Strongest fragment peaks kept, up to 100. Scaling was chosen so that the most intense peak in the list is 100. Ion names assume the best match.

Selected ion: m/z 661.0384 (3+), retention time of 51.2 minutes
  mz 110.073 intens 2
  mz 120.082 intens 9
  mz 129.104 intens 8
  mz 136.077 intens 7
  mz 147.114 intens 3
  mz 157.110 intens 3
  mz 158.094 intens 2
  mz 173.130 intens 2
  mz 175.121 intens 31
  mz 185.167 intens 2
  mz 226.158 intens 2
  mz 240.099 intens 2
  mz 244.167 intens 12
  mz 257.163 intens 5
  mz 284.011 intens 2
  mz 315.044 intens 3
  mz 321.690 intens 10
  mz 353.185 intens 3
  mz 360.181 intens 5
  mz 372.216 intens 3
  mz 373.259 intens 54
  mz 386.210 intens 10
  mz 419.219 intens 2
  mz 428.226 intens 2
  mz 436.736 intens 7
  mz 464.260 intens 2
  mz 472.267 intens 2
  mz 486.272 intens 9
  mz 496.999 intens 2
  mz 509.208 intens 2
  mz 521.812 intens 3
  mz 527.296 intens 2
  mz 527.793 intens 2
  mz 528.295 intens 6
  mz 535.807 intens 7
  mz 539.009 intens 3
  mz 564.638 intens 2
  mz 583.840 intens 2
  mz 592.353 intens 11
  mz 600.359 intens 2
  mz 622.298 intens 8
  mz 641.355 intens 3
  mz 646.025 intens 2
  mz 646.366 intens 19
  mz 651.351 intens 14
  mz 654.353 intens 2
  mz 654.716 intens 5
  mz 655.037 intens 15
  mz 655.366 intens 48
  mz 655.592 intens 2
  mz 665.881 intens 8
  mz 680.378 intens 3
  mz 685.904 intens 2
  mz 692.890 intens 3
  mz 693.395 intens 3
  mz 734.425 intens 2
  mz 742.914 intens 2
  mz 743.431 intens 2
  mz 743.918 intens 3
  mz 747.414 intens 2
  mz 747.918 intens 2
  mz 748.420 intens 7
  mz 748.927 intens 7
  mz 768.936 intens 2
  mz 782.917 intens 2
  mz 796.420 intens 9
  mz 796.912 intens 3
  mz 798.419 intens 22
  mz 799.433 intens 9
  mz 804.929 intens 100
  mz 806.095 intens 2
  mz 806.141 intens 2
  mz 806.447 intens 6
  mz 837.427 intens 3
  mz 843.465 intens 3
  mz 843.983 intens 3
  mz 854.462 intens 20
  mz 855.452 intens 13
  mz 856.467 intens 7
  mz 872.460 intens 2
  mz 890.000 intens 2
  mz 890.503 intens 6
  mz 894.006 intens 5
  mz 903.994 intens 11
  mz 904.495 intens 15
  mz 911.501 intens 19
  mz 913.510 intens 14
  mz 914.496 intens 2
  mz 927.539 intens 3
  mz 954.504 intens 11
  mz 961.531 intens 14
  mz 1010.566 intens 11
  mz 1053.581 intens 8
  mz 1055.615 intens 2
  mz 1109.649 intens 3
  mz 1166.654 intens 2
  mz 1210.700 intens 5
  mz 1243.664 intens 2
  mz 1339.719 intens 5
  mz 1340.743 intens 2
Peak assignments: 120.08 (immonium F) | 136.08 (immonium Y) | 157.11 (y1-H2O) | 158.09 (y1-NH3) | 175.12 (y1) | 257.16 (y2-NH3) | 321.69 (b5++) | 373.26 (y3) | 386.21 (b6++) | 428.23 (b7-NH3++) | 436.74 (b7++) | 486.27 (b4) | 527.30 (b9-NH3++) | 527.79 (b9-NH3++ 13C) | 535.81 (b9++) | 583.84 (b10-NH3++) | 592.35 (b10++) | 651.35 (y5) | 655.04 (prec-H2O+++) | 655.37 (prec-NH3+++) | 665.88 (b11++) | 747.41 (b12++) | 747.92 (b12++ 13C) | 748.42 (y12++) | 748.93 (y12++ 13C) | 796.42 (b13-NH3++) | 798.42 (y6) | 804.93 (b13++) | 854.46 (b14++) | 855.45 (b7-NH3) | 856.47 (y14++) | 872.46 (b7) | 903.99 (b15++) | 904.50 (y15-NH3++) | 911.50 (y7) | 954.50 (b8-NH3) | 1010.57 (y8) | 1053.58 (b9-NH3) | 1109.65 (y9) | 1166.65 (b10-NH3) | 1210.70 (y10) | 1339.72 (y11)
Best candidate: RLSERETVVIFYDVVR
Conf.: secure
Modifications: none
Intensity explained: 71%
Source protein: Serine/threonine-protein kinase 40 (STK40, Q8N2I9)
Observed mass: 1980.093 Da

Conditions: In terms of species, the sample is from Homo sapiens. Enzyme: trypsin. Dissociation method: HCD.